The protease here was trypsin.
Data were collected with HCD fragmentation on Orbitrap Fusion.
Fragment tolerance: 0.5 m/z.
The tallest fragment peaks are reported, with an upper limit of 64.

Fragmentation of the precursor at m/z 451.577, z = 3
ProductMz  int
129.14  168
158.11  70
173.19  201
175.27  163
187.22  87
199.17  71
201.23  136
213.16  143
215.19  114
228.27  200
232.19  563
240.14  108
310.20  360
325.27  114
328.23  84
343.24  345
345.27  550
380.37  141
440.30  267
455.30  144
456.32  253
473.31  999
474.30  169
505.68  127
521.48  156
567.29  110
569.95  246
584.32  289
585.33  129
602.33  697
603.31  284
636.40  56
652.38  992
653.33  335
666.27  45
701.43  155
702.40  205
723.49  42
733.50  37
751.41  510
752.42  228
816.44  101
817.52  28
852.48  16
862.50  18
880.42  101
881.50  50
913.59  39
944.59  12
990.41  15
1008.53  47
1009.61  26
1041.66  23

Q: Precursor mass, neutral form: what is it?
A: Evaluating 3 × (m/z − 1.00728) gives 1351.709 Da.

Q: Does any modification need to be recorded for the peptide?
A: No modifications to list.

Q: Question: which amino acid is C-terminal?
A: Arginine, R.

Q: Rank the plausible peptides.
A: WREKHAAEVAR
Posterior probability: 98%

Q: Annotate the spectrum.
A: {"175.27": "y1", "345.27": "y3", "173.19": "y3^2", "505.68": "y9^2", "584.32": "y10^2", "343.24": "b2", "440.30": "b7^2", "1008.53": "b8", "158.11": "y1-NH3", "228.27": "y2-H2O", "328.23": "y3-NH3", "456.32": "y4-H2O", "325.27": "b2-H2O", "455.30": "b3-NH3", "1009.61": "b8 isotope"}

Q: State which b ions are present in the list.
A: b2, b7 and b8.

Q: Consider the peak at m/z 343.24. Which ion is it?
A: The ion at m/z 343.24 is b2, corresponding to the first 2 residues (WR), charge 1+.

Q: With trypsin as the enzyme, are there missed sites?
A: The missed-cleavage count is 2, with no cut after R2 and K4.